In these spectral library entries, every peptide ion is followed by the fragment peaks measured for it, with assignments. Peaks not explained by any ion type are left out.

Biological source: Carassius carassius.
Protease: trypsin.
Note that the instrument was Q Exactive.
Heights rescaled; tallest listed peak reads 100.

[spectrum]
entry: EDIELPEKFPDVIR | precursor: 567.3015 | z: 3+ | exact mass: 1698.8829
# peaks
(175.12 4) y1
(199.11 8) int PE-28
(201.12 3) int DI-28
(215.14 7) int IE-28
(217.08 2) a2
(227.07 2) b2-18
(227.10 10) int PE
(229.12 2) int DI
(243.13 14) int IE
(245.08 8) b2
(300.18 4) y5(2+)
(312.15 15) int PDV
(340.15 13) b3-18
(355.20 15) int PEK
(387.27 13) y3
(469.19 10) b4-18
(493.28 3) y8-18(2+)
(599.35 68) y5
(607.35 18) y10(2+)
(662.86 5) y11-18(2+)
(671.86 3) y11(2+)
(746.41 41) y6
(874.52 44) y7
(1003.55 6) y8
(1100.60 100) y9
Probability: 99%

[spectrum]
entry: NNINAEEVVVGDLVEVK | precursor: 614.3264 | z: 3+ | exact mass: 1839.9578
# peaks
(229.09 7) b2
(246.18 5) y2
(342.18 4) b3
(357.21 13) y3-18
(375.22 4) y3
(444.17 4) int NAEE
(474.30 5) y4
(587.38 8) y5
(702.40 6) y6
(759.43 100) y7
(768.32 9) b7-17
(785.34 16) b7
(858.49 55) y8
(867.38 22) b8-17
(884.41 22) b8
(957.56 8) y9
Probability: 99%